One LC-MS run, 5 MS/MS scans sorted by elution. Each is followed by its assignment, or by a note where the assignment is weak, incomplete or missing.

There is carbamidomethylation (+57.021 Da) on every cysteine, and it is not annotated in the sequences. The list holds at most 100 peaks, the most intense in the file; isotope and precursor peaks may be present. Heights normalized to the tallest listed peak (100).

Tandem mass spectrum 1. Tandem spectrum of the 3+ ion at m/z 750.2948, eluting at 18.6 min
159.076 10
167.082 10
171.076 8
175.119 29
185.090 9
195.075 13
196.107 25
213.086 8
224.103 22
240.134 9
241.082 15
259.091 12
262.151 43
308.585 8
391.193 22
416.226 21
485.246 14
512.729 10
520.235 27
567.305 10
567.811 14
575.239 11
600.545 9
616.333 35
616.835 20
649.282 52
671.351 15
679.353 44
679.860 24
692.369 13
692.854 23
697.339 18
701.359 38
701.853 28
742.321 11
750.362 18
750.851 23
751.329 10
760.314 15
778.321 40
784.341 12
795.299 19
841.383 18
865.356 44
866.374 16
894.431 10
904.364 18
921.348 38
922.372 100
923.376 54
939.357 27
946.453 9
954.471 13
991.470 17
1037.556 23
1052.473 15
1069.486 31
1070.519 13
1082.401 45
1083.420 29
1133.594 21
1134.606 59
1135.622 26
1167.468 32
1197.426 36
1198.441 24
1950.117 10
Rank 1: SATRS(ph)PDSGLDCGSEEEESR
Posterior probability: 0.95
Monoisotopic mass: 2247.8587 Da
Mass error: +1.7 ppm
Matched intensity: 52%
Backbone bonds with an ion: 14 of 19
Source protein: RIMS-binding protein 2 (Rimbp2, A0A571BDA2)
Location: 891-910
Fragment ions: 175.119 = y_1 | 262.151 = y_2 | 391.193 = y_3 | 520.235 = y_4 | 649.282 = y_5 | 778.321 = y_6 | 865.356 = y_7 | 922.372 = y_8 | 1082.401 = y_9 | 1197.426 = y_10 | 159.076 = b_2 | 416.226 = b_4 | 795.299 = b_7 | 939.357 = b_9 | 1167.468 = b_11 | 760.314 = y_6-H2O | 904.364 = y_8-H2O | 485.246 = b_5-H3PO4 | 841.383 = b_9-H3PO4 | 921.348 = b_9-H2O | 954.471 = b_10-H3PO4 | 1069.486 = b_11-H3PO4 | 575.239 = b_11-H2O²⁺ | 185.090 = int. PD-CO | 213.086 = int. PD | 241.082 = int. EE-H2O | 259.091 = int. EE | 923.376 = y_8 isotope

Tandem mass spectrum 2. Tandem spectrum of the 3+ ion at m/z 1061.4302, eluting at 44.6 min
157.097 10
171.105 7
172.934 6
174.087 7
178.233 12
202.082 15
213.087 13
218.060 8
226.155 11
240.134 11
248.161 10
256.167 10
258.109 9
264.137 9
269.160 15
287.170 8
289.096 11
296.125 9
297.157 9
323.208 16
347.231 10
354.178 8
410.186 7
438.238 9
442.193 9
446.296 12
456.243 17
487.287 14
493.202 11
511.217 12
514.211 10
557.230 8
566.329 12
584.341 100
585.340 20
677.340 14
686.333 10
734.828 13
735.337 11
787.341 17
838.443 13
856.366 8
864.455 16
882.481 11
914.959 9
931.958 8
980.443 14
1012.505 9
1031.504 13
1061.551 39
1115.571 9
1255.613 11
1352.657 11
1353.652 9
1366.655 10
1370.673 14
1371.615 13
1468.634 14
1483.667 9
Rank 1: GGSLGCQTETDPDTQS(ph)PPYMGATS(ph)PPKDK
Posterior probability: 0.35
Alternatives: GGSLGCQTET(ph)DPDTQSPPYMGATS(ph)PPKDK (confidence 0.05); GGSLGCQTETDPDT(ph)QSPPYMGATS(ph)PPKDK (confidence 0.05); GGSLGCQT(ph)ETDPDTQSPPYMGATS(ph)PPKDK (confidence 0.05)
The site of the modification is ambiguous.
Fragment ions under the best match: 487.287 = y_4 | 584.341 = y_5 | 980.443 = y_9 | 1371.615 = y_12 | 734.828 = y_13²⁺ | 202.082 = b_3 | 566.329 = y_5-H2O | 1370.673 = y_13-H3PO4 | 297.157 = b_4-H2O | 354.178 = b_5-H2O | 514.211 = b_6-H2O | 174.087 = a_3 | 323.208 = int. PPK | 442.193 = int. PDTQ | 585.340 = y_5 isotope

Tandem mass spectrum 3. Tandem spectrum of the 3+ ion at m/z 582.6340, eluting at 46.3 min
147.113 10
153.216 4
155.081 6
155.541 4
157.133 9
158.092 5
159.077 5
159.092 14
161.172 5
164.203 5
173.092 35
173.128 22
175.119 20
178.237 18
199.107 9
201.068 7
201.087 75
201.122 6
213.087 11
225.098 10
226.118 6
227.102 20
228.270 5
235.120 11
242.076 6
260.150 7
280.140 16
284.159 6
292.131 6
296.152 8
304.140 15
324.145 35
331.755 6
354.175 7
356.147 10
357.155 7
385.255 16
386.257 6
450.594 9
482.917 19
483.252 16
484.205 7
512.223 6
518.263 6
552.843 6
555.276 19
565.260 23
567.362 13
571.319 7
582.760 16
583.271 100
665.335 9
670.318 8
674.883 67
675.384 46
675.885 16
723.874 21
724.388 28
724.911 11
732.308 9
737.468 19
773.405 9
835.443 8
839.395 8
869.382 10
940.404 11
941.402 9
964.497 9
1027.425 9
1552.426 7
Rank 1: AEVPEEQKAVLS(ph)PIR
Posterior probability: 0.90
Monoisotopic mass: 1744.8761 Da
Mass error: +2.3 ppm
Matched intensity: 40%
Backbone bonds with an ion: 6 of 14
Source protein: [F-actin]-monooxygenase MICAL3 (Mical3, Q8CJ19)
Location: 1205-1219
Fragment ions: 175.119 = y_1 | 385.255 = y_3 | 665.335 = y_5 | 835.443 = y_7 | 723.874 = y_12²⁺ | 482.917 = y_12³⁺ | 773.405 = y_13²⁺ | 201.087 = b_2 | 158.092 = y_1-NH3 | 567.362 = y_5-H3PO4 | 737.468 = y_7-H3PO4 | 674.883 = y_12-H3PO4²⁺ | 173.092 = a_2 | 356.147 = int. PEE | 484.205 = int. PEEQ | 386.257 = y_3 isotope | 483.252 = y_12³⁺ isotope | 675.384 = y_12-H3PO4²⁺ isotope | 675.885 = y_12-H3PO4²⁺ 2nd isotope

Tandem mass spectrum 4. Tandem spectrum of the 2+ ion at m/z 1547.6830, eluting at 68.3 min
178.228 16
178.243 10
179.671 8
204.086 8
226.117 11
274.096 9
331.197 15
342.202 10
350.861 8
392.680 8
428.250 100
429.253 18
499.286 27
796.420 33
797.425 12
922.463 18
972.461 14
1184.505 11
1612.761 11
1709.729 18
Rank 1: LIDLEDSADVGEQPGEVGYSGS(ph)PAEAPPSK
Posterior probability: 0.85
Monoisotopic mass: 3093.3704 Da
Mass error: -6.1 ppm
Matched intensity: 76%
Backbone bonds with an ion: 7 of 29
Source protein: RalBP1-associated Eps domain-containing protein 1 (Reps1, O54916)
Location: 371-400
Fragment ions: 331.197 = y_3 | 428.250 = y_4 | 499.286 = y_5 | 796.420 = y_8 | 1709.729 = y_17 | 342.202 = b_3 | 972.461 = b_9 | 922.463 = y_10-H3PO4 | 226.117 = int. QP | 429.253 = y_4 isotope | 797.425 = y_8 isotope

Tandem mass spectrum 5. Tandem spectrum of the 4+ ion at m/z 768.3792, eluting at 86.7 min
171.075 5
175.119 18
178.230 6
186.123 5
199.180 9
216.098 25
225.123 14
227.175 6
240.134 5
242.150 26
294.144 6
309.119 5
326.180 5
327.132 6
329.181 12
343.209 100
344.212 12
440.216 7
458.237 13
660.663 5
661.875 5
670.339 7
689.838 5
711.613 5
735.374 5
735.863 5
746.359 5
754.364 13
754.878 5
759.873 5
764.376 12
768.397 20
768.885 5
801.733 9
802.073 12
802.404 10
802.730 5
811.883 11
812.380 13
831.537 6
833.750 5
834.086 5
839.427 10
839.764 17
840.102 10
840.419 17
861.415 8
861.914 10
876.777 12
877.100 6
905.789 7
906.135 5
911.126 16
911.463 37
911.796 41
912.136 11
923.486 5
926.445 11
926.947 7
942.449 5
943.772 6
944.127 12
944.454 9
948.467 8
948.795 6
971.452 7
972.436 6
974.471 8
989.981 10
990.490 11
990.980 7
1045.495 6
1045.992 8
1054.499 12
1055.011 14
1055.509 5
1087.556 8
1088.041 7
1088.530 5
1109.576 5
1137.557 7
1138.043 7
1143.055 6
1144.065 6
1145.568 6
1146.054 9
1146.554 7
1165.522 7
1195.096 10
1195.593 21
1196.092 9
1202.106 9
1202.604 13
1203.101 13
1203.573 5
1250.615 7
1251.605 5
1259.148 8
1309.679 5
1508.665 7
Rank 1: LQSQLLS(ph)IEKEVDEYKNFRPDDPAR
Posterior probability: 0.98
Monoisotopic mass: 3069.4808 Da
Mass error: +2.2 ppm
Matched intensity: 36%
Backbone bonds with an ion: 12 of 24
Source protein: Dynamin-1 (Dnm1, P39053)
Location: 300-324
Fragment ions: 175.119 = y_1 | 343.209 = y_3 | 458.237 = y_4 | 689.838 = y_11²⁺ | 754.364 = y_12²⁺ | 811.883 = y_13²⁺ | 861.415 = y_14²⁺ | 989.981 = y_16²⁺ | 1054.499 = y_17²⁺ | 943.772 = y_23³⁺ | 242.150 = b_2 | 329.181 = b_3 | 942.449 = b_23³⁺ | 326.180 = y_3-NH3 | 1045.495 = y_17-H2O²⁺ | 1145.568 = y_19-H3PO4²⁺ | 1202.106 = y_20-H3PO4²⁺ | 225.123 = b_2-NH3 | 440.216 = b_4-NH3 | 344.212 = y_3 isotope | 812.380 = y_13²⁺ isotope | 861.914 = y_14²⁺ isotope | 990.490 = y_16²⁺ isotope | 1045.992 = y_17-H2O²⁺ isotope | 1202.604 = y_20-H3PO4²⁺ isotope | 1203.101 = y_20-H3PO4²⁺ 2nd isotope

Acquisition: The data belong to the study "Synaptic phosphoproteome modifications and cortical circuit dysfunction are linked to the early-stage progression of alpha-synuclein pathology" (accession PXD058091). The biological source of the sample is Mus musculus. Proteins were cut into peptides with trypsin. Fragmentation: HCD; instrument: Orbitrap Fusion Lumos.